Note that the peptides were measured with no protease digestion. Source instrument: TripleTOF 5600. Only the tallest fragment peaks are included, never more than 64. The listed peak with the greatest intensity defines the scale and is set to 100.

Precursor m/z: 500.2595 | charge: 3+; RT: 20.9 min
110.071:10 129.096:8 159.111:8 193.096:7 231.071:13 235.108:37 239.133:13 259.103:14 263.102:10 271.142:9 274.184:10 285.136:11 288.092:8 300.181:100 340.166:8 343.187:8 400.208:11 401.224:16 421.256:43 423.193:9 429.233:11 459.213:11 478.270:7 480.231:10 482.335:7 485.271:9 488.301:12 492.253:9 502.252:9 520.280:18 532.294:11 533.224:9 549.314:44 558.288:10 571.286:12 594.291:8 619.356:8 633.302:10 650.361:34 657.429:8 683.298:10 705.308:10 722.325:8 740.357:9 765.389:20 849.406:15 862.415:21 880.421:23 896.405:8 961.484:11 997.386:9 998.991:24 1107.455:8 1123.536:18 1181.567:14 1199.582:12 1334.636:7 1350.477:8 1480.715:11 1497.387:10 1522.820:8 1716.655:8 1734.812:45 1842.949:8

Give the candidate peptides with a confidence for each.
ISVGYVDDTQFVR
Confidence: confident

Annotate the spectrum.
274.184 y2; 421.256 y3; 549.314 y4; 650.361 y5; 765.389 y6; 880.421 y7; 1199.582 y10; 300.181 b3; 520.280 b5; 619.356 b6; 849.406 b8; 532.294 y4-NH3; 862.415 y7-H2O; 961.484 y8-H2O; 1181.567 y10-H2O; 502.252 b5-H2O

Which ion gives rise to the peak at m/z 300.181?
Identity of m/z 300.181: b3 - the first 3 residues (ISV), charge 1+.